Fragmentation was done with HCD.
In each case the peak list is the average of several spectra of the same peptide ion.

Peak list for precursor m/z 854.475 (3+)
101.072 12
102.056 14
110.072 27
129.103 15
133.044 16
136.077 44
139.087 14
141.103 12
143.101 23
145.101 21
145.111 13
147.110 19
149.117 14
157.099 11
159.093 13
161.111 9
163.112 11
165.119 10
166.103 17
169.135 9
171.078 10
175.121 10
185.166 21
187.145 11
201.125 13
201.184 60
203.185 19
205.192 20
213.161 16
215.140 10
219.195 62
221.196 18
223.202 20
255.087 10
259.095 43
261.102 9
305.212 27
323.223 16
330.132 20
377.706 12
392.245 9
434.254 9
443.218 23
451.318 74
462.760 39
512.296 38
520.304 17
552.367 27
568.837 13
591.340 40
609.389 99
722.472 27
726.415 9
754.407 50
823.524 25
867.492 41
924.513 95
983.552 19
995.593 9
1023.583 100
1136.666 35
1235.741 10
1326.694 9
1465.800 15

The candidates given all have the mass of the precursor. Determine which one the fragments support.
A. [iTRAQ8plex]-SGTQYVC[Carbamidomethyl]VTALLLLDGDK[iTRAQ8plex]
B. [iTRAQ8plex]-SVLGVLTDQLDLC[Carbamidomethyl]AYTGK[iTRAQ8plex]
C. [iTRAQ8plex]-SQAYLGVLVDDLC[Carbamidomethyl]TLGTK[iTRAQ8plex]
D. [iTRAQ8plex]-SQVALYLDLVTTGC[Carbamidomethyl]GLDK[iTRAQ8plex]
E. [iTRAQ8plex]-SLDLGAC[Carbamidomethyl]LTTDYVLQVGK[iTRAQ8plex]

C
Tally of matched b and y ions: 2 for A, 3 for B, 17 for C, 3 for D and 2 for E.

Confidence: high
Fragment ions:
- y1, 451.318
- y2, 552.367
- y3, 609.389
- y4, 722.472
- y5, 823.524
- y6, 983.552
- y9, 1326.694
- b1, 392.245
- b2, 520.304
- b3, 591.340
- b4, 754.407
- b5, 867.492
- b6, 924.513
- b7, 1023.583
- b8, 1136.666
- b9, 1235.741
- b11, 1465.800
- a4, 726.415
- a7, 995.593
- GV-CO internal, 129.103
- GV internal, 157.099
- VL-CO internal, 185.166
- TL-CO internal, 187.145
- VL internal, 213.161
- TL internal, 215.140
- VDD internal, 330.132
- LVDD internal, 443.218
- imm Q, 101.072
- imm C(cam), 133.044
- imm Y, 136.077
- whole tag, 305.212